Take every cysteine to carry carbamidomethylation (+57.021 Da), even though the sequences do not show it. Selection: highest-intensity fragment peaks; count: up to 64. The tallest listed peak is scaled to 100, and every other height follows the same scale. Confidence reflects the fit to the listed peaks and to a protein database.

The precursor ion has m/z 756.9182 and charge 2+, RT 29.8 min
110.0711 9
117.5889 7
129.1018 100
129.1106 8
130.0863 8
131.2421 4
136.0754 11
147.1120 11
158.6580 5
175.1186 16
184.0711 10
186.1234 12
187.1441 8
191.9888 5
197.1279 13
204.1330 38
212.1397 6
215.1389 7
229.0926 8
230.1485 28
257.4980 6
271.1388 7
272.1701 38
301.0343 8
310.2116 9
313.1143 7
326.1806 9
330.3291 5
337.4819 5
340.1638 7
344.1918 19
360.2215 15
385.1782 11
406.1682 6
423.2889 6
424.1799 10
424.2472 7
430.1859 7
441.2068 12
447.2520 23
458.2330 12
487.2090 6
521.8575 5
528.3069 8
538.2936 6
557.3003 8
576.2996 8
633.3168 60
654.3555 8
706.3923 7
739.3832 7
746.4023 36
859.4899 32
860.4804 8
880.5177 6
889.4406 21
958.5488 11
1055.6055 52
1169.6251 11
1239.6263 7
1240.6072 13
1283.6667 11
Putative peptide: TKNNPVLIGESGVGK
Chance of being right: 0.99
Modified residues: none
Share of listed intensity explained: 64%
Bonds covered: 13 of 14
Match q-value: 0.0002
Taxon: Nitrospira moscoviensis
Measured neutral mass: 1511.822 Da
Order not shown by the fragments: G12-V13
Labelled peaks: 147.11 (y1 +K), 204.13 (y2 +G), 360.22 (y4 +GV), 447.25 (y5 +S), 576.30 (y6 +E), 633.32 (y7 +G), 746.40 (y8 +I), 859.49 (y9 +L), 958.55 (y10 +V), 1055.61 (y11 +P), 528.31 (y11++), 1283.67 (y13 +NN), 706.39 (y14++ +K), 230.15 (b2 +TK), 344.19 (b3 +N), 458.23 (b4 +N), 654.36 (b6 +PV), 880.52 (b8 +LI), 129.10 (y1-H2O), 130.09 (y1-NH3), 186.12 (y2-H2O), 212.14 (b2-H2O), 326.18 (b3-H2O), 441.21 (b4-NH3), 197.13 (internal PV), 229.09 (internal NN), 310.21 (internal PVL)

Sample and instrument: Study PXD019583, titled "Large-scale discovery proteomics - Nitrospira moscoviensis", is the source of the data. The biological material was derived from Nitrospira moscoviensis. Recorded for this sample: run type: fraction series; strain: M-1; genome: NZ_CP011801.1; material: cells; medium: NOB mineral salts medium with nitrite; setting: membrane bioreactor, steady state; extract: soluble protein fraction, high pH reversed-phase fractionated; fraction: high pH fraction 3. The sample was digested using trypsin. Instrument = Q Exactive.